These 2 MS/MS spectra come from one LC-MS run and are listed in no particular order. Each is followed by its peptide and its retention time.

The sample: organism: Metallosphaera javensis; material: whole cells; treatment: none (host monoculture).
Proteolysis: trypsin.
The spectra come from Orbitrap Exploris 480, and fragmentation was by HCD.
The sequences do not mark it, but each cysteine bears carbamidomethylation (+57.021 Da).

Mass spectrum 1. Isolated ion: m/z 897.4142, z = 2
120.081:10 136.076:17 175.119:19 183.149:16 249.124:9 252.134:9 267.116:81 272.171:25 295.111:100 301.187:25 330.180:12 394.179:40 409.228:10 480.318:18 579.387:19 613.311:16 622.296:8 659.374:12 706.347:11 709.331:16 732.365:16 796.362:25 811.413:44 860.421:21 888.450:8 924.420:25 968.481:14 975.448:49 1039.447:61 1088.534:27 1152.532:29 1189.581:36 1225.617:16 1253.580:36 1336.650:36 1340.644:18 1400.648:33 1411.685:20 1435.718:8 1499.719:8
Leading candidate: MYVFTIDQSSSNM(+15.99)VR
Confidence: very strong
Peak assignments: 120.081 [Imm-F], 136.076 [Imm-Y], 175.119 [y1], 249.124 [internal FT], 267.116 [a2], 295.111 [b2], 394.179 [b3], 622.296 [y5], 709.331 [y6], 732.365 [y7-CH4SO], 796.362 [y7], 860.421 [y8-CH4SO], 924.420 [y8], 975.448 [y9-CH4SO], 1039.447 [y9], 1088.534 [y10-CH4SO], 1152.532 [y10], 1189.581 [y11-CH4SO], 1253.580 [y11], 1336.650 [y12-CH4SO], 1400.648 [y12], 1435.718 [y13-CH4SO], 1499.719 [y13]
RT: 51.9 min

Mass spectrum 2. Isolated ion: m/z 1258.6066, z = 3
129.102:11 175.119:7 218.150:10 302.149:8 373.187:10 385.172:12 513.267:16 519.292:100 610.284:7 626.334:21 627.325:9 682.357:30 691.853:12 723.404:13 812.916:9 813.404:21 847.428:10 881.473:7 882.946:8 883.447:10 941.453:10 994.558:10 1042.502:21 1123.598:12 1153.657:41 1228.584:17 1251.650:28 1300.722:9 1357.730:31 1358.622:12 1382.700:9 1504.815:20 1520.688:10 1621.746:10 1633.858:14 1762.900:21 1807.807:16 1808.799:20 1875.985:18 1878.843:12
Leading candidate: PATDKPIGTIEQMLESAIAGETYEWTQMYPGFAK
Confidence: very strong
Peak assignments: 129.102 [y1-H2O], 218.150 [y2], 302.149 [internal PGF], 373.187 [internal PGFA], 385.172 [b4], 513.267 [b5], 519.292 [y5], 626.334 [b12^2], 682.357 [y6], 691.853 [b13^2], 723.404 [b7], 812.916 [b15^2], 813.404 [y7], 847.428 [b16-H2O^2], 881.473 [b9], 882.946 [b17-H2O^2], 883.447 [b17-H2O^2 M+1], 941.453 [y8], 994.558 [b10], 1042.502 [y9], 1123.598 [b11], 1228.584 [y10], 1251.650 [b12], 1382.700 [b13], 1520.688 [y12], 1621.746 [y13], 1807.807 [y15], 1808.799 [y15 M+1], 1878.843 [y16]
RT: 79.6 min